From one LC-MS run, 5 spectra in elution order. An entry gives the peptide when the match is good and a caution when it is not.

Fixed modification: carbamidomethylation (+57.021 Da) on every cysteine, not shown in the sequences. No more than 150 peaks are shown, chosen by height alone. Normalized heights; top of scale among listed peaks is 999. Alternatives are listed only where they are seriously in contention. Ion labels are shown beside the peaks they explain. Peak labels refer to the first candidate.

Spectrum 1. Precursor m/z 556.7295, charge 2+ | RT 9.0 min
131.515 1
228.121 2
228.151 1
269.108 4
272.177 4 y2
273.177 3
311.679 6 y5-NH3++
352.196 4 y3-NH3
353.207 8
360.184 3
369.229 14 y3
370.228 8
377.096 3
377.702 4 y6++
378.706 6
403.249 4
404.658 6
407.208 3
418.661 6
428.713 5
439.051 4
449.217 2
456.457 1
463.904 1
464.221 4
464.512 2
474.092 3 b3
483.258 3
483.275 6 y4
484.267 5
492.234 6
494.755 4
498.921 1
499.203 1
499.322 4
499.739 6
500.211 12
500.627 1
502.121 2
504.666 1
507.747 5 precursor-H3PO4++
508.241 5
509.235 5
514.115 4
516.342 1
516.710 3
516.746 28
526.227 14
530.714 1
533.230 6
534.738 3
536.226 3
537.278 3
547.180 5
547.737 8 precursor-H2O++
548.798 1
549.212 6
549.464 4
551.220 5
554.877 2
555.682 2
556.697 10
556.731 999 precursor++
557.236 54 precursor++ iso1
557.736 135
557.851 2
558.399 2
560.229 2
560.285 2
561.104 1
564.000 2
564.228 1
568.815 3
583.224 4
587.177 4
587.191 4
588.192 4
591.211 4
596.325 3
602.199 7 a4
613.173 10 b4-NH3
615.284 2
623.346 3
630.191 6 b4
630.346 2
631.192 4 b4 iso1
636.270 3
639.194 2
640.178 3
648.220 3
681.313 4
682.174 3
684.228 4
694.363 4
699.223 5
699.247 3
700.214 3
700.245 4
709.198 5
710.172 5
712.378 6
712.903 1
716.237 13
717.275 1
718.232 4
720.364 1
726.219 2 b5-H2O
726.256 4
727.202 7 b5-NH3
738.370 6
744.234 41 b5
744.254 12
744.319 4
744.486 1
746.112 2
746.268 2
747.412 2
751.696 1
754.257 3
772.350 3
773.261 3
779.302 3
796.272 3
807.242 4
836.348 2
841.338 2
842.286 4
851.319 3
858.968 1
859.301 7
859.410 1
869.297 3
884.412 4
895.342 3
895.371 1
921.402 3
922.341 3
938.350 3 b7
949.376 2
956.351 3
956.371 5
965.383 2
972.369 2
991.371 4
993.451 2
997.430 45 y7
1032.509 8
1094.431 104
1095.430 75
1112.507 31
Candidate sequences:
1. DY[Phospho]DRNPPR [0.99]
Formula: C43H66N15O18P | Matched intensity: 60% | Bond coverage: 7 of 7 | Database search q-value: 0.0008 | Protein: RNA-binding protein 26 (RBM26, Q5T8P6) | Residues: 154-161

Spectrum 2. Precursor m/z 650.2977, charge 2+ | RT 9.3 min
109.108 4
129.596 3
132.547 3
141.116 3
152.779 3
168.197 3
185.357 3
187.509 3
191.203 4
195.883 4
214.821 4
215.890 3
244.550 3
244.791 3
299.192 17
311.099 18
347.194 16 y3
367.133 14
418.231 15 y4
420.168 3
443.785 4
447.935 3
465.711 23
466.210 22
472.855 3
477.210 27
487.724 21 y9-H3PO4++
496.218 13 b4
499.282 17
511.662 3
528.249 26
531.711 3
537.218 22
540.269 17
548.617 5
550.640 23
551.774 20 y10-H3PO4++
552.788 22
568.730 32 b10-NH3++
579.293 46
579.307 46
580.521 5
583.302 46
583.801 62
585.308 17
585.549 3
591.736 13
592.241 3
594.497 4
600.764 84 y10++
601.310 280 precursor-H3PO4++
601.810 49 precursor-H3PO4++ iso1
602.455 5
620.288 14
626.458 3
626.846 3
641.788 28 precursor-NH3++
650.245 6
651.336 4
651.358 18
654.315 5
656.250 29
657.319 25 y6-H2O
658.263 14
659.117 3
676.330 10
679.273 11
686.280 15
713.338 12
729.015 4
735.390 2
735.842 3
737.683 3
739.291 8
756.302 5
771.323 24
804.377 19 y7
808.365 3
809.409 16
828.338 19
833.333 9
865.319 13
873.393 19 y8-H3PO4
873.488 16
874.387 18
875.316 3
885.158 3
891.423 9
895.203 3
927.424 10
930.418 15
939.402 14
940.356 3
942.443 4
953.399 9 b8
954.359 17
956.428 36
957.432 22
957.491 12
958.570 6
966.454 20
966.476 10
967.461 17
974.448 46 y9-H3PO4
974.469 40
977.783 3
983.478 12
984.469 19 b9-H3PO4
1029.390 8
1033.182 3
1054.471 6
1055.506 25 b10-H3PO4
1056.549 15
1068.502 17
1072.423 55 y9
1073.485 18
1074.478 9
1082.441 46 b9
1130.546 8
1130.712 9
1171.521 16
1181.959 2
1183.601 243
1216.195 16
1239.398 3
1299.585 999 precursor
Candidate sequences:
1. VKTS[Phospho]EEQAEAK [0.75]
2. VKT[Phospho]SEEQAEAK [0.25]
Localization is not certain.
Protein: Geranylgeranyl transferase type-2 subunit alpha (RABGGTA, Q92696) | Residues: 7-17

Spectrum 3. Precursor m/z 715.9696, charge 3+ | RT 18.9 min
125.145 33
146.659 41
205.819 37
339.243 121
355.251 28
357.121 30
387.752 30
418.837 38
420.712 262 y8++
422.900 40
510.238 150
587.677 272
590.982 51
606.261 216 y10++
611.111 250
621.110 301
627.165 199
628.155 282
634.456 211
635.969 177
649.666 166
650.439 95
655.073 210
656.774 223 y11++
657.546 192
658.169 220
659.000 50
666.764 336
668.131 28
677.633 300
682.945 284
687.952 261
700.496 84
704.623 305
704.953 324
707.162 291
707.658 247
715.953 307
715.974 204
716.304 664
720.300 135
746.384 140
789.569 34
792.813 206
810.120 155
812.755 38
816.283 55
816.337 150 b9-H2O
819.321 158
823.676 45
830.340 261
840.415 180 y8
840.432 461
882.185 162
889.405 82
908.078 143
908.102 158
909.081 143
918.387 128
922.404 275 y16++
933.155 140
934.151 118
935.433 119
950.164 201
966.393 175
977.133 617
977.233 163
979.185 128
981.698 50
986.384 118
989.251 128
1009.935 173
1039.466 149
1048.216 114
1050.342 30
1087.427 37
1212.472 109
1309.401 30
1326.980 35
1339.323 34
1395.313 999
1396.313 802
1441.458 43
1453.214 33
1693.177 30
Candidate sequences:
1. AGSSGNSCITY[Phospho]QPSVSGEHK [0.55]

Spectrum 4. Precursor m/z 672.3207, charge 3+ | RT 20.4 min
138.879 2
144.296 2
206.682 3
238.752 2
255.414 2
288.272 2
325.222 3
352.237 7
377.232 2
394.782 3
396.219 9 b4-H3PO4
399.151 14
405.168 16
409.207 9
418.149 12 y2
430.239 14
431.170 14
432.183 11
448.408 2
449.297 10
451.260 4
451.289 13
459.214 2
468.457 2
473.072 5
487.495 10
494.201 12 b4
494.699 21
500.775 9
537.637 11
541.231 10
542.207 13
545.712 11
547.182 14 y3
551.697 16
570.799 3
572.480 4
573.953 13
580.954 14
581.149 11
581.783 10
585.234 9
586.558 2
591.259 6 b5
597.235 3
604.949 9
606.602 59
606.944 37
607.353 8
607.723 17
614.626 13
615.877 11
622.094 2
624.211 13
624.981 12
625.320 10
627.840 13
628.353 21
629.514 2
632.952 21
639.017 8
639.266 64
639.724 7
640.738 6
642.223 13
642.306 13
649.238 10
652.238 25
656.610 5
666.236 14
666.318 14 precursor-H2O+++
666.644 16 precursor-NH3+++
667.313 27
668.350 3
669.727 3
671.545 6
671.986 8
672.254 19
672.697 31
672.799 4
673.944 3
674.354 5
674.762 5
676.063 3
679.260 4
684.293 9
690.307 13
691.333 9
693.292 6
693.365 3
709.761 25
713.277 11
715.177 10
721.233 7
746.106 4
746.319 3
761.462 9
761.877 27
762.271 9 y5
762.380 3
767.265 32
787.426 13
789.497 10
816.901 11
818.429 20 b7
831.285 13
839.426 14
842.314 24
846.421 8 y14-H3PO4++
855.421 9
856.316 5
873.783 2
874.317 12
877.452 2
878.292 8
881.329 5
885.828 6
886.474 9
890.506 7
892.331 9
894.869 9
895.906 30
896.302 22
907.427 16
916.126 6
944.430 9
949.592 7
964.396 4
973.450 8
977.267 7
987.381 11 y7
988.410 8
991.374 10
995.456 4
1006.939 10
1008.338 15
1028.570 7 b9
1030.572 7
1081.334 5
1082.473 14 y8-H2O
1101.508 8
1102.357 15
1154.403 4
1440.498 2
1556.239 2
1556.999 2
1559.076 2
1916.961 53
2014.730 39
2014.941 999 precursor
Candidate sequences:
1. KPTS[Phospho]PVKPIPQNTEY[Phospho]R [0.65]
2. KPT[Phospho]SPVKPIPQNTEY[Phospho]R [0.20]
Localization is not certain.
Protein: Adenomatous polyposis coli protein (APC, P25054) | Residues: 1771-1786

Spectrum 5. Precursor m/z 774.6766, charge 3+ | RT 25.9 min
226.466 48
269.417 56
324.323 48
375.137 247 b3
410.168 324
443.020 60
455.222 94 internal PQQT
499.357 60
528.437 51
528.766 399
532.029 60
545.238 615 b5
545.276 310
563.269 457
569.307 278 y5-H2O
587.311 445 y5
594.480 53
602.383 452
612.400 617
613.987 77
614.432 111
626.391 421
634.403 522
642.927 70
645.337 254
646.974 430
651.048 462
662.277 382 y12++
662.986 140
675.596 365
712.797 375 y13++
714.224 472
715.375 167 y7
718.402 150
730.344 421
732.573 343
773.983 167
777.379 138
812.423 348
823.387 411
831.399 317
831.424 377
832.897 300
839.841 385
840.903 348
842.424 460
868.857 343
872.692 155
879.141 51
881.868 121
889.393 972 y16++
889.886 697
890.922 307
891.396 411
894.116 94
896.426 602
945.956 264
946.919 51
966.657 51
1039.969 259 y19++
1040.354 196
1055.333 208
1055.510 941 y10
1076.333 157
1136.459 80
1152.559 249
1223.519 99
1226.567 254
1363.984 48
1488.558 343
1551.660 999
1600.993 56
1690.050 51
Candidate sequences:
1. NEMGIPQQTTS[Phospho]PENAGPQNTK [0.75]
2. NEMGIPQQTT[Phospho]SPENAGPQNTK [0.10]
3. NEMGIPQQT[Phospho]TSPENAGPQNTK [0.05]
Localization is not certain.
Protein: Disks large-associated protein 5 (DLGAP5, Q15398) | Residues: 652-672

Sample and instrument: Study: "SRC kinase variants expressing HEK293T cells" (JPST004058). Sampled organism(s): Homo sapiens. Protein cleavage by trypsin.